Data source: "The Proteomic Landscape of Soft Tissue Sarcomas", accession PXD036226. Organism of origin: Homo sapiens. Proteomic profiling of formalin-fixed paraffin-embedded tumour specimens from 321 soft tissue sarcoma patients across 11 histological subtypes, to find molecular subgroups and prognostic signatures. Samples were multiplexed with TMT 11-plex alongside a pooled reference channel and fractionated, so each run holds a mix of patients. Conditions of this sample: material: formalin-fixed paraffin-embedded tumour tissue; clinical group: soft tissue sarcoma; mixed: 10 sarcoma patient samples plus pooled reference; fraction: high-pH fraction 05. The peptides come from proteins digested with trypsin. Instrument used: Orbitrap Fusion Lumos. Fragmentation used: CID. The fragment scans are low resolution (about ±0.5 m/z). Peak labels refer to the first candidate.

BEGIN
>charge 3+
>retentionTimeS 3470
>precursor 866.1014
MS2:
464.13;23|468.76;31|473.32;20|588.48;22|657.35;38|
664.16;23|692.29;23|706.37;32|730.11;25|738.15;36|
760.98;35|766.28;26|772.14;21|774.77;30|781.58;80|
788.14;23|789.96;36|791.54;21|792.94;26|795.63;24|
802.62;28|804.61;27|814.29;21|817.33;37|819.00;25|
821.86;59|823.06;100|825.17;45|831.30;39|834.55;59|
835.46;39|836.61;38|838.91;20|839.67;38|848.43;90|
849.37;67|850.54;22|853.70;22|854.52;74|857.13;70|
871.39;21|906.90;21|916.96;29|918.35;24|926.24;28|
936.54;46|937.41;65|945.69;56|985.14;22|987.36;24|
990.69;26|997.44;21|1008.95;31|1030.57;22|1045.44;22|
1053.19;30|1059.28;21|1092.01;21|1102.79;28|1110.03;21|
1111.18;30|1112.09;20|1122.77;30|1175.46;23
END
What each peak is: 706.37 -> y4+, 738.15 -> b12++, 781.58 -> b13++, 791.54 -> y12++, 831.30 -> b14++, 871.39 -> b6+, 936.54 -> y6+, 997.44 -> b8-H2O+, 1111.18 -> b19++, 1122.77 -> y8+
First choice: [TMT6plex]-VDN[Deamidated]ALQSGN[Deamidated]SQESVTEQDSK[TMT6plex]
Certainty: speculative, 30%
Competing matches: [TMT6plex]-VDNALQ[Deamidated]SGN[Deamidated]SQESVTEQDSK[TMT6plex] - speculative, 15%; [TMT6plex]-VDN[Deamidated]ALQSGNSQ[Deamidated]ESVTEQDSK[TMT6plex] - speculative, 15%; [TMT6plex]-VDNALQ[Deamidated]SGNSQ[Deamidated]ESVTEQDSK[TMT6plex] - speculative, 5%
Precursor neutral mass: 2595.282 Da